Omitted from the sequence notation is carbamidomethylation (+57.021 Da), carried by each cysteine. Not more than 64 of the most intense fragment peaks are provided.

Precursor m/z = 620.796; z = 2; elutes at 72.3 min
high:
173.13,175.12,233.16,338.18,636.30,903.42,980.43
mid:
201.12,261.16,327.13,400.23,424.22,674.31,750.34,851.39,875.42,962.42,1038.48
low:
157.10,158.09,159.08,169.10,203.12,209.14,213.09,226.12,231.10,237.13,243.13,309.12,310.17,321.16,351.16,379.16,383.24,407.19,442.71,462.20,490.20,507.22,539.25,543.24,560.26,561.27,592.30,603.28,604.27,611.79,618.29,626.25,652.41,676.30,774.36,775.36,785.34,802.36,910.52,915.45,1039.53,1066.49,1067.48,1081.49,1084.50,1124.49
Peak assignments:
- 310.17: y2
- 424.22: y3
- 539.25: y4
- 636.30: y5
- 750.34: y6
- 851.39: y7
- 980.43: y8
- 261.16: b2
- 407.19: y3-17
- 618.29: y5-18
- 962.42: y8-18
- 233.16: a2
- 611.79: precursor-18^2
- 327.13: NPD internal
- 490.20: PDNY internal
Sequence: FIETNPDNYK, probability 99%
Modifications: none
Formula: C56H81N13O19
Monoisotopic mass: 1239.5772 Da
Explained intensity: 40%
Bonds covered: 7 of 9
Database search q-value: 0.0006
Precursor neutral mass: 1239.577 Da
Order not shown by the fragments: F1-I2, Y9-K10
Probable co-eluting peptide: MVDKSDVPALQNCPQR (3+, m/z 619.97): y1 175.12, y3 400.23, y4 560.26, b5 561.27, y5 674.31, b6 676.30, b7 775.36, y6 802.36, y7 915.45

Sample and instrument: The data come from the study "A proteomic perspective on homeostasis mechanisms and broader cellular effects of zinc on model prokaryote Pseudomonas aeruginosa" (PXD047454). The material is from Pseudomonas aeruginosa PAO1. Proteomic study of how zinc availability affects Pseudomonas aeruginosa, comparing cultures grown in M9 minimal medium with or without 14.2 µM added Zn2+. Strain MPAO1 and a cntM knockout unable to make the zinc-complexing metabolite pseudopaline were used, with biological triplicates analysed by both DDA and DIA. Sample details: material: cells; medium: M9 minimal medium; time: 16 h (mid-log phase). Proteolysis was carried out with trypsin. Which instrument? Q Exactive.